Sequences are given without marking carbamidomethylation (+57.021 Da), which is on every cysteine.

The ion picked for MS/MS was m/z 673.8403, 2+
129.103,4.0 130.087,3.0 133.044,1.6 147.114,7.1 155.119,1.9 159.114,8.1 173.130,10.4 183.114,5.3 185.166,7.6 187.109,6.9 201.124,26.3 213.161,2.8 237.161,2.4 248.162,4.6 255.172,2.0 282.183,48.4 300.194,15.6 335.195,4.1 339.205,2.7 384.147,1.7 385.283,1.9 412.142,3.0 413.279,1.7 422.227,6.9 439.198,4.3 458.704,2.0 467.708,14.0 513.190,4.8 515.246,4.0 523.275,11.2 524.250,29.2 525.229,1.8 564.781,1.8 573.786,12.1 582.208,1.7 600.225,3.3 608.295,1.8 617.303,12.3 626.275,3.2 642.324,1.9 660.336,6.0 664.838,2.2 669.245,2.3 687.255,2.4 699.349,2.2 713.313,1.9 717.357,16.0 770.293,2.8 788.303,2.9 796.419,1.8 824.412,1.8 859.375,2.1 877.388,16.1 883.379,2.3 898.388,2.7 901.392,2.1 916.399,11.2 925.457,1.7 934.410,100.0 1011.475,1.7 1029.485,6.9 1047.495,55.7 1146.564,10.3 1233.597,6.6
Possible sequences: {"LSVLGCGHTSSTK": 0.99}
Modifications: only the fixed ones; Monoisotopic mass: 1345.6660 Da; Precursor mass error: +0.0 ppm; Matched intensity: 92%; Peptide ends: one end was not made by the enzyme; Residues the ladder does not order: none
Marked peaks: y1-H2O 129.103, y1-NH3 130.087, immonium C(cam) 133.044, y1 147.114, internal SV-CO 159.114, a2 173.130, b2-H2O 183.114, internal VL-CO 185.166, internal SV 187.109, b2 201.124, internal VL 213.161, y2 248.162, b3-H2O 282.183, b3 300.194, y3 335.195, a4 385.283, internal GCGH 412.142, b4 413.279, y4 422.227, y8²⁺ 439.198, y9-H2O²⁺ 458.704, y9²⁺ 467.708, y10-H2O²⁺ 515.246, y5 523.275, y10²⁺ 524.250, y11-H2O²⁺ 564.781, y11²⁺ 573.786, y12-H2O²⁺ 608.295, y12²⁺ 617.303, y6-H2O 642.324, y6 660.336, parent-H2O²⁺ 664.838, y7-H2O 699.349, y7 717.357, a8 796.419, b8 824.412, y8-H2O 859.375, y8 877.388, y9-H2O 916.399, b9 925.457, y9 934.410, y10-H2O 1029.485, y10 1047.495, y11 1146.564, y12 1233.597

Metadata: Digestion was done with trypsin. Fragment spectra were generated by HCD and measured on Orbitrap Exploris 480.